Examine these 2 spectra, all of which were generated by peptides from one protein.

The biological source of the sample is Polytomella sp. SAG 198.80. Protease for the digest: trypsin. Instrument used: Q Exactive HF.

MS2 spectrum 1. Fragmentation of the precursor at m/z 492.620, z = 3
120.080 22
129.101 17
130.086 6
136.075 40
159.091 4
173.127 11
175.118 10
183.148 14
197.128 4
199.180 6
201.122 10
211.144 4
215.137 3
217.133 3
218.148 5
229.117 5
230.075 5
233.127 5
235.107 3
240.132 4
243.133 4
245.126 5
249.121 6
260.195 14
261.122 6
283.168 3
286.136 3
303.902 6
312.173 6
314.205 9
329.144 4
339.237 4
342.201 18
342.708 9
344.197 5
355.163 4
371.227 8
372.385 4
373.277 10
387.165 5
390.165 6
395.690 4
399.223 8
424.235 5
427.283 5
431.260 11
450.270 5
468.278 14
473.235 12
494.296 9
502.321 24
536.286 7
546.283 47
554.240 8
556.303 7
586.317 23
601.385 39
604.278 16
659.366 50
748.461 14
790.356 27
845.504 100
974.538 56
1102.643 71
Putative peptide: YPIKEPFVELLK
Estimated confidence: confident
Also possible: none found
Ions assigned: F immonium 120.080 | y1-H2O 129.101 | y1-NH3 130.086 | Y immonium 136.075 | int(PI-CO) 183.148 | int(VE-CO) 201.122 | int(PI) 211.144 | int(EL-CO) 215.137 | int(PF-CO) 217.133 | int(VE) 229.117 | a2 233.127 | int(EL) 243.133 | int(PF) 245.126 | y2 260.195 | b2 261.122 | int(PIK) 339.237 | int(VEL) 342.201 | int(PFV) 344.197 | int(IKE) 371.227 | y3 373.277 | int(PIKE) 468.278 | int(EPFV) 473.235 | y4 502.321 | int(PFVEL) 586.317 | y5 601.385 | y6 748.461 | y7 845.504 | b8 974.538 | y9 1102.643

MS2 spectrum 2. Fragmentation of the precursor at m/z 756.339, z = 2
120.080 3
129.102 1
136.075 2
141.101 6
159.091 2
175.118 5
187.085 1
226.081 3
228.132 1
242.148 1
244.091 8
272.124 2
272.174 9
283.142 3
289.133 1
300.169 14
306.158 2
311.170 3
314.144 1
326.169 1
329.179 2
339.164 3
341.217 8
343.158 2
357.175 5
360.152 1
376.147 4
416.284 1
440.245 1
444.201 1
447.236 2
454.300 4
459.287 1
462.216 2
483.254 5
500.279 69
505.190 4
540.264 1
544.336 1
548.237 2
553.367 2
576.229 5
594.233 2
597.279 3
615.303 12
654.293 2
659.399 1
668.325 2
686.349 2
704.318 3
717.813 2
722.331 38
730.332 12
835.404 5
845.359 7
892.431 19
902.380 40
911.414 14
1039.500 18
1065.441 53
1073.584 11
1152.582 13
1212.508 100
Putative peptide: IWFYGDDDPLDR
Estimated confidence: confident
Also possible: none found
Ions assigned: F immonium 120.080 | Y immonium 136.075 | W immonium 159.091 | y1 175.118 | a2 272.174 | b2 300.169 | int(DPL) 326.169 | b3 447.236 | y4-NH3 483.254 | y4 500.279 | y5 615.303 | y6 730.332 | y7 845.359 | y8 902.380 | y9 1065.441 | y10 1212.508

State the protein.
Peptidase M16C associated domain-containing protein (PPAR00522_LOCUS9096, A0A7S0UVG3, Polytomella parva).

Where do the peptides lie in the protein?
YPIKEPFVELLK (197-208), IWFYGDDDPLDR (344-355).

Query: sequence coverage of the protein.
Together they cover 24 out of 748 residues (3%).